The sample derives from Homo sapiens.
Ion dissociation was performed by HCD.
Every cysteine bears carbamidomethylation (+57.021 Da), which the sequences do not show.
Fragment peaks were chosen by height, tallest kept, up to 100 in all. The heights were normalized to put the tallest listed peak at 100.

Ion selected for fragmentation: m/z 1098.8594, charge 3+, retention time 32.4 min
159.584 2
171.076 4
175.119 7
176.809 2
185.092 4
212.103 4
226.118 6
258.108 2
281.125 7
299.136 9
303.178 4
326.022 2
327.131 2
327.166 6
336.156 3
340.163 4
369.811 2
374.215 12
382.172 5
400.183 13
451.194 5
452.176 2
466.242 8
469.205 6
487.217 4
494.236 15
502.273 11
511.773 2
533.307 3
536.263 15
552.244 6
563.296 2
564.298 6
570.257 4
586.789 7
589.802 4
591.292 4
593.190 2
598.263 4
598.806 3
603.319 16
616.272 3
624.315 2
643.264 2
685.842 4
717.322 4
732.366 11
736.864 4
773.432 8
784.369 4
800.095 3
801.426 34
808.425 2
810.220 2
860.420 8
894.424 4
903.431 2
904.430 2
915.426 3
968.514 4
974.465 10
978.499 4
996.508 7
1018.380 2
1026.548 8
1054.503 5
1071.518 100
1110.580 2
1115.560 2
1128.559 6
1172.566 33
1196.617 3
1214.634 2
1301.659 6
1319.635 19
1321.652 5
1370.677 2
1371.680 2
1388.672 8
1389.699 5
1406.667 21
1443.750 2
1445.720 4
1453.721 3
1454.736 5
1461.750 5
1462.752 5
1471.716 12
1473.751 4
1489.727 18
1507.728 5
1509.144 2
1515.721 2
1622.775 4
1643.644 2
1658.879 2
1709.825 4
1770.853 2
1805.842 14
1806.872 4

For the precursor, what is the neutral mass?
Take the m/z, subtract 1.00728, multiply what remains by 3, and you get 3293.556 Da.

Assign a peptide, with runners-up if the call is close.
AAVDHPPLPQTSSSTPSNTSFTPNQETQAQR
How sure: 99%

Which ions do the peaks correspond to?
{"175.12": "y1 +R", "303.18": "y2 +Q", "374.22": "y3 +A", "502.27": "y4 +Q", "603.32": "y5 +T", "732.37": "y6 +E", "860.42": "y7 +Q", "974.47": "y8 +N", "1071.52": "y9 +P", "536.26": "y9++", "1172.57": "y10 +T", "586.79": "y10++", "1319.64": "y11 +F", "1406.67": "y12 +S", "1507.73": "y13 +T", "1805.84": "y16 +PSN", "903.43": "y16++", "494.24": "b5", "591.29": "b6 +P", "801.43": "b8 +PL", "564.30": "b11++ +PQT", "1301.66": "b13 +SS", "1388.67": "b14 +S", "1489.73": "b15 +T", "894.42": "b18++ +PSN", "1054.50": "y9-NH3", "1196.62": "b12-H2O", "598.81": "b12-H2O++", "1370.68": "b14-H2O", "685.84": "b14-H2O++", "1471.72": "b15-H2O", "466.24": "a5", "563.30": "a6", "773.43": "a8", "185.09": "internal PS", "212.10": "internal PN", "226.12": "internal PQ", "258.11": "internal QE", "281.13": "internal PSN-H2O", "299.14": "internal PSN", "327.17": "internal PQT", "336.16": "internal TSF", "340.16": "internal PNQ", "400.18": "internal TPSN", "469.21": "internal PNQE", "487.22": "internal QETQ", "533.31": "internal PPLPQ", "1371.68": "b14-H2O M+1"}

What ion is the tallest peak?
What appears at m/z 1071.518 is y9, namely the last 9 residues (PNQETQAQR), charge 1+.

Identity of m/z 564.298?
The ion b11++ accounts for m/z 564.298: the first 11 residues (AAVDHPPLPQT), charge 2+.

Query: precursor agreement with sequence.
theoretical_mz=1098.8589; error=+0.5 ppm.